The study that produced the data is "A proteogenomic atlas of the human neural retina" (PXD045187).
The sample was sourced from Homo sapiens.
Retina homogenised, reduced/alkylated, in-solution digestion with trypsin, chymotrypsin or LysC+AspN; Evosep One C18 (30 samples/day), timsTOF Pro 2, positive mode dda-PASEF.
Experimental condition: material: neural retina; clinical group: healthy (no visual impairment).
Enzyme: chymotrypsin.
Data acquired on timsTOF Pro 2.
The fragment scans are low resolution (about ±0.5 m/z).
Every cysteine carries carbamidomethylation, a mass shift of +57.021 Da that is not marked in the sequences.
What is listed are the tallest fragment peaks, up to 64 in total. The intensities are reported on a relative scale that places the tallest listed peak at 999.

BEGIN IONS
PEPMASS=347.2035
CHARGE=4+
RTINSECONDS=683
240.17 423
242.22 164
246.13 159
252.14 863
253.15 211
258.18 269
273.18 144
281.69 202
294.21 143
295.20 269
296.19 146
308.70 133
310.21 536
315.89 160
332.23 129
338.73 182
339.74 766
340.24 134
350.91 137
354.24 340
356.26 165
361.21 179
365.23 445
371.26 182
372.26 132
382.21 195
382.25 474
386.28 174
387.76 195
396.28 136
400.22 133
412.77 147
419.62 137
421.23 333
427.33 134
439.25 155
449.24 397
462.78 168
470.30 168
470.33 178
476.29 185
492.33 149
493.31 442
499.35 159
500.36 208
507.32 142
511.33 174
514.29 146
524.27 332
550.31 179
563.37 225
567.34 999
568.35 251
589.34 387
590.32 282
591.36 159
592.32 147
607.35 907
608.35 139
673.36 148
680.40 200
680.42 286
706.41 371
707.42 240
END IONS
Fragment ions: 310.21: y2 +KY, 439.25: y3 +E, 567.34: y4 +K, 680.42: y5 +I, 511.33: y8^2 +KNV, 252.14: b2 +HN, 365.23: b3 +L, 493.31: b4 +K, 607.35: b5 +N, 706.41: b6 +V, 550.31: y4-NH3, 476.29: b4-NH3, 568.35: y4 iso1, 608.35: b5 iso1
Best candidate: HNLKNVIKEKY
Match confidence: confident, 99%
Could also be: none
Modifications: none
Elemental formula: C63H104N18O17
Precursor mass error: +1.6 ppm
Matched intensity: 36%
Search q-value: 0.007
Source protein: Alpha-enolase (ENO1, P06733)
Residues: 190-200
Order not shown by the fragments: H1-N2, K10-Y11